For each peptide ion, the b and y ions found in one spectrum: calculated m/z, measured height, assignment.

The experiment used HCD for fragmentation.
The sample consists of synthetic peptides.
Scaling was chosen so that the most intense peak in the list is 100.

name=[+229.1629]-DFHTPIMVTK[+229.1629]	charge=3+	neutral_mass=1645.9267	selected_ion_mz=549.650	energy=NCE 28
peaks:
{707.432, 100.00} <y4>,
{477.323, 89.99} <y2>,
{470.758, 77.00} <b6^2>,
{576.392, 72.02} <y3>,
{459.288, 60.99} <y6^2>,
{730.372, 60.01} <b4>,
{365.690, 50.00} <b4^2>,
{536.278, 37.99} <b7^2>,
{629.324, 27.00} <b3>,
{917.569, 26.00} <y6>,
{376.276, 24.00} <y1>,
{315.166, 21.00} <b3^2>,
{585.813, 13.00} <b8^2>,
{820.516, 13.00} <y5>,
{414.216, 10.00} <b5^2>,
{492.266, 10.00} <b2>,
{509.812, 10.00} <y7^2>,
{345.197, 9.00} <b1>,
{636.336, 3.00} <b9^2>,
{354.220, 2.00} <y4^2>,
{410.762, 2.00} <y5^2>,
{940.509, 2.00} <b6>,
{1018.617, 1.00} <y7>

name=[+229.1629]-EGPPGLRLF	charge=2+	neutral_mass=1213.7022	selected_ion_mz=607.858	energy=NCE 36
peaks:
{856.504, 100.00} <y8>,
{468.777, 79.00} <b7^2>,
{667.361, 71.00} <b5>,
{359.213, 41.99} <b1>,
{416.234, 39.99} <b2>,
{799.482, 33.01} <y7>,
{780.445, 32.01} <b6>,
{513.287, 18.99} <b3>,
{525.319, 14.00} <b8^2>,
{702.430, 13.00} <y6>,
{279.170, 9.00} <y2>,
{166.086, 8.00} <y1>,
{435.271, 4.00} <y3>,
{605.377, 3.00} <y5>,
{400.245, 2.00} <y7^2>,
{548.355, 2.00} <y4>

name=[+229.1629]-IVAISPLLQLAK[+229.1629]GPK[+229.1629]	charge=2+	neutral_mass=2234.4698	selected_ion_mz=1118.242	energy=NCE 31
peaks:
{626.444, 100.00} <b4>,
{713.476, 96.00} <b5>,
{513.360, 71.00} <b3>,
{442.323, 52.98} <b2>,
{530.350, 47.00} <y3>,
{343.254, 42.99} <b1>,
{958.645, 32.01} <y5>,
{762.008, 27.00} <y10^2>,
{1523.009, 26.00} <y10>,
{473.328, 25.00} <y2>,
{376.276, 21.00} <y1>,
{805.524, 21.00} <y11^2>,
{887.608, 20.00} <y4>,
{1610.041, 17.00} <y11>,
{882.082, 16.00} <b13^2>,
{1164.755, 16.00} <b9>,
{1199.788, 14.00} <y7>,
{947.119, 13.00} <y14^2>,
{1071.729, 13.00} <y6>,
{923.613, 12.00} <b7>,
{853.571, 11.00} <b12^2>

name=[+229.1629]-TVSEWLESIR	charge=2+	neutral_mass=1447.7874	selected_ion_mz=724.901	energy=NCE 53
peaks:
{175.119, 100.00} <y1>,
{331.218, 71.00} <b1>,
{646.361, 66.02} <b4>,
{517.318, 41.99} <b3>,
{430.286, 35.01} <b2>,
{375.235, 27.00} <y3>,
{288.203, 14.00} <y2>,
{832.440, 10.00} <b5>,
{617.362, 4.00} <y5>,
{803.441, 4.00} <y6>,
{504.278, 3.00} <y4>,
{945.524, 2.00} <b6>